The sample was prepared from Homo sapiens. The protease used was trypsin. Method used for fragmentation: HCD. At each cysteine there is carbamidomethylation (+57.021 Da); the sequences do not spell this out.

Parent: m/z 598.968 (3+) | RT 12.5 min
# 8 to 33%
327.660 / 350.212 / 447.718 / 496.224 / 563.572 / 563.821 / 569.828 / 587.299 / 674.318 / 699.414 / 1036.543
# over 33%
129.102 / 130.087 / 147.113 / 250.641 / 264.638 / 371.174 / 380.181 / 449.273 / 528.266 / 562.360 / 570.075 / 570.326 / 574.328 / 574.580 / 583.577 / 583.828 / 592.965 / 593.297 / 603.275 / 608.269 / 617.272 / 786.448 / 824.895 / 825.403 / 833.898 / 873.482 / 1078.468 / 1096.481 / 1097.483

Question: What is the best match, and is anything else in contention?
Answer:
- RFSHSGSYSSHISSKK	99%

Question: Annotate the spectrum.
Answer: 129.102 y1-H2O; 130.087 y1-NH3; 147.113 y1; 264.638 b4(2+); 327.660 b6-H2O(2+); 350.212 y6(2+); 371.174 b7-H2O(2+); 380.181 b7(2+); 449.273 y4; 496.224 b9-H2O(2+); 528.266 b4; 562.360 y5; 592.965 p-H2O(3+); 593.297 p-NH3(3+); 608.269 b11-H2O(2+); 617.272 b11(2+); 699.414 y6; 786.448 y7; 824.895 b15(2+); 825.403 b15(2+) iso1; 873.482 y8; 1036.543 y9; 1078.468 b10-H2O; 1096.481 b10; 1097.483 b10 iso1

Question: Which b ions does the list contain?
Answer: b4, b7, b10, b11 and b15.